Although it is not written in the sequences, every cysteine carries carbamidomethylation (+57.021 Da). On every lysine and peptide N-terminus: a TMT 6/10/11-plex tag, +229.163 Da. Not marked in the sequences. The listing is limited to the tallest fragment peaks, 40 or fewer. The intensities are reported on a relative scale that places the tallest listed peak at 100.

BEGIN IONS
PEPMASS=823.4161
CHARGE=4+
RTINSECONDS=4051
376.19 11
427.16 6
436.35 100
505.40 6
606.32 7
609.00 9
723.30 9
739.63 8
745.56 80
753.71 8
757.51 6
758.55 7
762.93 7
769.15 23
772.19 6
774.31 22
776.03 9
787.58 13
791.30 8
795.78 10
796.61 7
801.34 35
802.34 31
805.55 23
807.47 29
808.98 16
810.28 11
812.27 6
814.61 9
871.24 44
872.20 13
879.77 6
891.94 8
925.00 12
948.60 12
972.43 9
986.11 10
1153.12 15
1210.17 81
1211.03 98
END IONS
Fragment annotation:
376.19 y1 +K
505.40 y2 +E
606.32 y3 +T
774.31 y5 +PA
871.24 y6 +P
436.35 y6++
772.19 y10++
879.77 y12++ +SE
810.28 b13++
1153.12 b17++
1211.03 b18++ +D
801.34 b13-H2O++
972.43 b7 or y14++
872.20 y6 isotope
Proposed peptides:
1. NSGQNLEEDMGQSEQKADPPATEK | probable
PTMs: only the fixed ones
Monoisotopic mass: 3289.6341 Da
Explained intensity: 46%
Taxon: Homo sapiens

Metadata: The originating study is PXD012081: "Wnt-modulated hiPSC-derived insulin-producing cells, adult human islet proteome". This one is from Homo sapiens. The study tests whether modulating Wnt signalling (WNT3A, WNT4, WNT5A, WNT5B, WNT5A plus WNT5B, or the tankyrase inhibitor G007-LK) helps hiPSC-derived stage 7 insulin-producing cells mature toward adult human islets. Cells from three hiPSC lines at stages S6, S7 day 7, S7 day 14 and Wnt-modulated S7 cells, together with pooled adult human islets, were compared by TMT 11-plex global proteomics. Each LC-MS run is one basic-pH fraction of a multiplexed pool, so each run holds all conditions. Sample conditions: run type: fraction series; material: hiPSC-derived pancreatic endocrine cells and adult pancreatic islets (mixed in TMT pool); extract: basic pH reversed-phase peptide fraction. Enzyme used for proteolysis: trypsin. Precursors were fragmented using CID; instrument: Orbitrap Fusion. Fragment m/z values are accurate only to about 0.5.